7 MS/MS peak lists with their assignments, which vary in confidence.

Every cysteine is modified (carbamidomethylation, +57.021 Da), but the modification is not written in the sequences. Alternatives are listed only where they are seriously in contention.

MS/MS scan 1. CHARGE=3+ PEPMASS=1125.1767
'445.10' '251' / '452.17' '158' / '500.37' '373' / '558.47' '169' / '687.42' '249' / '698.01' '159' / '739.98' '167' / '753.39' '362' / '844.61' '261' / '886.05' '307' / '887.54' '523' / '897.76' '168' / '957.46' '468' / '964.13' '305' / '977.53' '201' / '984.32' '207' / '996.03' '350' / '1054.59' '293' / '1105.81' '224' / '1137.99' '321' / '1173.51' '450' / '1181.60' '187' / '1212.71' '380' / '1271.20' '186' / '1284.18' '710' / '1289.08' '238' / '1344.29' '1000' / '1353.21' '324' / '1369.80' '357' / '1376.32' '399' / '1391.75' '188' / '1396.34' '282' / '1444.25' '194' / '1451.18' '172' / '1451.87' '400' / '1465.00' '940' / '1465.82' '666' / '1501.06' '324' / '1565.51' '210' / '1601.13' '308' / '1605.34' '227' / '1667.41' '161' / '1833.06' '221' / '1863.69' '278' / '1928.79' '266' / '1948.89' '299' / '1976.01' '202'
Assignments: 445.10 y4 | 558.47 y5 | 687.42 y6 | 957.46 y9 | 1212.71 y12 | 984.32 b11 | 1391.75 b16 | 1948.89 b23 | 1137.99 b27(2+) | 1173.51 b28(2+) | 1344.29 b32(2+) | 1465.00 b34(2+) | 1501.06 b35(2+) | 1451.87 b35-H3PO4(2+)
Peptide candidates:
  GGAAS[Phospho]PGGT[Phospho]PAPPAAADGGGEAAAAALAAAQAELAQAR - 90%
Formula: C134H219N43O55P2

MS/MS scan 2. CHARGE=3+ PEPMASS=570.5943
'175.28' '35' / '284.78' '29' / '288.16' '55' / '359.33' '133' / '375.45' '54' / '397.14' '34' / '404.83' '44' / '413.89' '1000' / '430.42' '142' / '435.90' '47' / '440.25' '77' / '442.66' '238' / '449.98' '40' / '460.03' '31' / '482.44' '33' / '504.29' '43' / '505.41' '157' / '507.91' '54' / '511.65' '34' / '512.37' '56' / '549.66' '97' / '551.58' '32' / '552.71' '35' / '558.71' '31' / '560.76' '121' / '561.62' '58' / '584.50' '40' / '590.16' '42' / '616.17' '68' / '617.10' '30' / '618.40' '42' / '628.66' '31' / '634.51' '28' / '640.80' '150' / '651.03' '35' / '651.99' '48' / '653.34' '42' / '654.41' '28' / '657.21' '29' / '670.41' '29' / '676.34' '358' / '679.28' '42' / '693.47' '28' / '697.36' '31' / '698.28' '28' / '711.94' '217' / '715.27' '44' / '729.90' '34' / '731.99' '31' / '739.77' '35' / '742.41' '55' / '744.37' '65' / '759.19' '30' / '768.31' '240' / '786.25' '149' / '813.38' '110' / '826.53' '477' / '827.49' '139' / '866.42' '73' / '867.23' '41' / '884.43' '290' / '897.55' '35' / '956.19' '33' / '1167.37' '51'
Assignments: 175.28 y1 | 359.33 y3 | 430.42 y4 | 826.53 y8 | 413.89 y8(2+) | 897.55 y9 | 549.66 y11(2+) | 742.41 b7 | 813.38 b8 | 884.43 b9 | 584.50 b12(2+) | 640.80 b13(2+) | 676.34 b14(2+) | 711.94 b15(2+) | 768.31 b16(2+) | 866.42 b9-H2O | 442.66 b9(2+) or b10-H3PO4(2+) | 827.49 y8 13C | 867.23 b9-H2O 13C
Peptide candidates:
  TS[Phospho]ETGGEAAPGELAALR - 50%
  T[Phospho]SETGGEAAPGELAALR - 25%
  TSET[Phospho]GGEAAPGELAALR - 20%
Positional isomers that this scan does not fully resolve.

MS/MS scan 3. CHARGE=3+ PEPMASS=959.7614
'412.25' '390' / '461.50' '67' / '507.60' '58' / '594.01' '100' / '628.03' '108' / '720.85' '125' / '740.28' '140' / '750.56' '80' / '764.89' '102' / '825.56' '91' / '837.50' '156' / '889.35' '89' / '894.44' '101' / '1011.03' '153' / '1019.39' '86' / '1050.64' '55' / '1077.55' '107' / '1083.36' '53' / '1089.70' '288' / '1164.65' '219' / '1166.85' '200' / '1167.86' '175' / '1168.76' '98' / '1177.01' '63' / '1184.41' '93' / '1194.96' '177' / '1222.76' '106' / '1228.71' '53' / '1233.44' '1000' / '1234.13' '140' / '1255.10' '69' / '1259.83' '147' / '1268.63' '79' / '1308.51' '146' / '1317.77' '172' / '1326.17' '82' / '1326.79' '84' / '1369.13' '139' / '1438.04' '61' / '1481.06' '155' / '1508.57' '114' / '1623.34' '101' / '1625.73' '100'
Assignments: 412.25 y4 | 628.03 y12(2+) | 720.85 y14(2+) | 1308.51 b13 | 1508.57 b15 | 1019.39 b20(2+) | 1177.01 b23(2+) | 1317.77 b26(2+) | 1268.63 b26-H3PO4(2+) | 1184.41 b24-H3PO4(2+) or y24-H3PO4(2+) | 1233.44 b24(2+) or y24(2+)
Peptide candidates:
  EEPGAGAGS[Phospho]EEDVEADPFGLDSLLPAPK - 90%
Formula: C121H186N29O50P

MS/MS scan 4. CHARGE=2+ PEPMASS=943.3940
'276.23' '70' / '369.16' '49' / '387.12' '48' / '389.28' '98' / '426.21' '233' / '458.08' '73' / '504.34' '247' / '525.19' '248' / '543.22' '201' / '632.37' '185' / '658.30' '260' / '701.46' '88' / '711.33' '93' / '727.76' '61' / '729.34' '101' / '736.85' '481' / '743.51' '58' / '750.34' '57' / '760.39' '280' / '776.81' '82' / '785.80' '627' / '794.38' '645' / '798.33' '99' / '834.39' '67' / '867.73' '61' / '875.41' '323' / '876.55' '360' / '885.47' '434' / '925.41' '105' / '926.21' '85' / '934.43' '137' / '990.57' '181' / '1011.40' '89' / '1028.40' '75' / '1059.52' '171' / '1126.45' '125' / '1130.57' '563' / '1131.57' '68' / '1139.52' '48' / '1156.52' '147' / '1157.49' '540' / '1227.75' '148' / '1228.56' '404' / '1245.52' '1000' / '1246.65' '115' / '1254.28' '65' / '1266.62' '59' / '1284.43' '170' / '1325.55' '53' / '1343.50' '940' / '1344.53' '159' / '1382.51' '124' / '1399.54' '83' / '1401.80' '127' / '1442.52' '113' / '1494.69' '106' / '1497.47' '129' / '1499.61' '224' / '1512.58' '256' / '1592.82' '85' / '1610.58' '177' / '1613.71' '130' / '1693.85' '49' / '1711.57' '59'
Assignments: 276.23 y2 | 389.28 y3 | 504.34 y4 | 632.37 y5 | 760.39 y6 | 875.41 y7 | 990.57 y8 | 1157.49 y9 | 1228.56 y10 | 1343.50 y11 | 1442.52 y12 | 1499.61 y13 | 750.34 y13(2+) | 785.80 y14(2+) | 387.12 b4 | 543.22 b6 | 658.30 b7 | 729.34 b8 | 1011.40 b10 | 1126.45 b11 | 1382.51 b13 | 1497.47 b14 | 1610.58 b15 | 1711.57 b16 | 743.51 y6-NH3 | 1059.52 y9-H3PO4 | 1139.52 y9-H2O | 1130.57 y10-H3PO4 | 1245.52 y11-H3PO4 | 1325.55 y11-H2O | 701.46 y13-H3PO4(2+) | 736.85 y14-H3PO4(2+) | 776.81 y14-H2O(2+) | 794.38 y15-H3PO4(2+) | 834.39 y15-H2O(2+) | 369.16 b4-H2O | 426.21 b5-H2O | 525.19 b6-H2O | 711.33 b8-H2O | 798.33 b9-H3PO4 | 1028.40 b11-H3PO4 | 1156.52 b12-H3PO4 | 1284.43 b13-H3PO4 | 1399.54 b14-H3PO4 | 1512.58 b15-H3PO4 | 1613.71 b16-H3PO4 | 1693.85 b16-H2O | 934.43 p-H2O(2+) | 1131.57 y10-H3PO4 13C | 1246.65 y11-H3PO4 13C
Peptide candidates:
  SIDAGVDAS[Phospho]DDQQDITR - 99%
Formula: C71H117N22O36P

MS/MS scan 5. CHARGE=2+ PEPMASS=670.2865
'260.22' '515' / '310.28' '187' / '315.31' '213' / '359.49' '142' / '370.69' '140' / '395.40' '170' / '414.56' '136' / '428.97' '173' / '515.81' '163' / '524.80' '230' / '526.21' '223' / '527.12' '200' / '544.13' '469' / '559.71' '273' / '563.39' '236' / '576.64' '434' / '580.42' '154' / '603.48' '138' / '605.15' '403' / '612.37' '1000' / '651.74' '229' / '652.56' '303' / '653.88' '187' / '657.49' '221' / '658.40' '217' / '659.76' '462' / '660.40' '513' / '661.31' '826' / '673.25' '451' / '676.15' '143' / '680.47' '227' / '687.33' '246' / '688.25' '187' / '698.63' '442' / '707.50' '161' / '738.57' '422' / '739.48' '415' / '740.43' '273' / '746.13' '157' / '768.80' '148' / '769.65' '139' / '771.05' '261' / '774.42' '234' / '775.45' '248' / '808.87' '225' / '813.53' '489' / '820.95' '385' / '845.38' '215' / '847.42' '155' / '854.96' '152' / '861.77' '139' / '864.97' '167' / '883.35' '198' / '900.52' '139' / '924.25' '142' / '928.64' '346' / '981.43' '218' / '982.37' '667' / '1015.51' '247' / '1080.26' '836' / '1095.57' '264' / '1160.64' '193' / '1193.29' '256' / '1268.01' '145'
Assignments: 260.22 y2 | 359.49 y3 | 698.63 y6 | 813.53 y7 | 928.64 y8 | 1015.51 y9 | 771.05 b6 | 981.43 b8 | 1080.26 b9 | 1193.29 b10 | 680.47 y6-H2O | 428.97 b4-H3PO4 | 544.13 b5-H3PO4 | 673.25 b6-H3PO4 | 883.35 b8-H3PO4 | 982.37 b9-H3PO4 | 1095.57 b10-H3PO4 | 661.31 p-H2O(2+)
Peptide candidates:
  [Acetyl]-S[Phospho]DSDDEPLVLK - 90%
  [Acetyl]-SDS[Phospho]DDEPLVLK - 10%
Positional isomers that this scan does not fully resolve.
Formula: C53H87N12O26P

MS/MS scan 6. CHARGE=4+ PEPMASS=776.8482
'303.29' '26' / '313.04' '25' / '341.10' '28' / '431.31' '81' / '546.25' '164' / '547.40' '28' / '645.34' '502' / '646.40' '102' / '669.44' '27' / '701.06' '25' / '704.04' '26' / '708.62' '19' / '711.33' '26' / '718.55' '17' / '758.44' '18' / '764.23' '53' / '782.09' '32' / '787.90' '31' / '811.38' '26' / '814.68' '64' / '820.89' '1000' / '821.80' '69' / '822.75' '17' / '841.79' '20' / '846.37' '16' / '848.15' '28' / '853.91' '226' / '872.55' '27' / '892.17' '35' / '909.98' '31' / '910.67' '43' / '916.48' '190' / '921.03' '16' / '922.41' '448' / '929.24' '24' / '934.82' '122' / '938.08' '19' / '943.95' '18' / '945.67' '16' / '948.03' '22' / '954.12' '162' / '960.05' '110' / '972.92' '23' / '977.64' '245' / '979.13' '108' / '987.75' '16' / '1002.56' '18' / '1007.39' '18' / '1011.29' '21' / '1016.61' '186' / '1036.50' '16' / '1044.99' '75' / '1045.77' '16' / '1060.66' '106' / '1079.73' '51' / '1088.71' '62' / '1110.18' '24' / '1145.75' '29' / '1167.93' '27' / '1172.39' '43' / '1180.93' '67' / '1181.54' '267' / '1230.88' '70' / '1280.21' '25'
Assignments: 303.29 y3 | 431.31 y4 | 546.25 y5 | 645.34 y6 | 872.55 y8 | 922.41 y27(3+) | 979.13 y29(3+) | 341.10 b4 | 711.33 b8 | 1044.99 b21(2+) | 1088.71 b22(2+) | 1180.93 b24(2+) | 1280.21 b26(2+) | 960.05 b19(2+) or y28(3+) | 1016.61 y10 or b20(2+) | 547.40 y5 13C | 646.40 y6 13C
Peptide candidates:
  AVGLPSDADM[Oxidation]GNS[Phospho]EVGHNALGSGQVVDQGAR - 70%
  AVGLPS[Phospho]DADM[Oxidation]GNSEVGHNALGSGQVVDQGAR - 20%
Positional isomers that this scan does not fully resolve.

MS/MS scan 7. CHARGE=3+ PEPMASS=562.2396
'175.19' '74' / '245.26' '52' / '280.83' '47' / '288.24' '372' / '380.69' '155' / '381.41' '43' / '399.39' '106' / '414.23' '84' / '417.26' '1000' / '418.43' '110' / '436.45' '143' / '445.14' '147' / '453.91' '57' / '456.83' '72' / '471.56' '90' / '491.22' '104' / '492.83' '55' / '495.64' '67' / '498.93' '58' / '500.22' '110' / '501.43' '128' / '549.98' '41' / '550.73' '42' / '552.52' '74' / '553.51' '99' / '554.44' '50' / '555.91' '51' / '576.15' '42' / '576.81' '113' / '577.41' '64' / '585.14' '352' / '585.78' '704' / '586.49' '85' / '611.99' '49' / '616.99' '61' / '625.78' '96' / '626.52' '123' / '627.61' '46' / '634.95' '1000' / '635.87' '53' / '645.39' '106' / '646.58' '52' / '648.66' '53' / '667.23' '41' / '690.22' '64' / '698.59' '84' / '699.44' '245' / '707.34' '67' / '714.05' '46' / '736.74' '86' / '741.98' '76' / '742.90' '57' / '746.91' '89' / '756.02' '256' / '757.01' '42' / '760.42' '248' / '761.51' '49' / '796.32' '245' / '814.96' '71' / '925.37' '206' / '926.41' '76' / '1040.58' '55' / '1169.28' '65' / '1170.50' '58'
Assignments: 175.19 y1 | 288.24 y2 | 417.26 y3 | 645.39 y5 | 760.42 y6 | 380.69 y6(2+) | 445.14 y7(2+) | 667.23 b5 | 796.32 b6 | 925.37 b7 | 585.14 b9(2+) | 634.95 b10(2+) | 436.45 y7-H2O(2+) | 414.23 b7-H3PO4(2+) | 625.78 b10-H2O(2+) | 746.91 b12-H2O(2+) | 699.44 b11(2+) or y11-H2O(2+) | 756.02 b12(2+) or y12-H2O(2+) | 418.43 y3 13C | 646.58 y5 13C | 761.51 y6 13C | 926.41 b7 13C
Peptide candidates:
  RLS[Phospho]DDEEDEVELR - 99%
Formula: C64H106N19O32P

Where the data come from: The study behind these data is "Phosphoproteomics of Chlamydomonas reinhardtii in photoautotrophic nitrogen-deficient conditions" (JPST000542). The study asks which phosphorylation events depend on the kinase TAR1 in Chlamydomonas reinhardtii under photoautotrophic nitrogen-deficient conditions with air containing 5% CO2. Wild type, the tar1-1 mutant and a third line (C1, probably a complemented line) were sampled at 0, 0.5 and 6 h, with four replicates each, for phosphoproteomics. Digestion was done with trypsin. MS instrument: LTQ Orbitrap. Fragment tolerance: 0.5 m/z.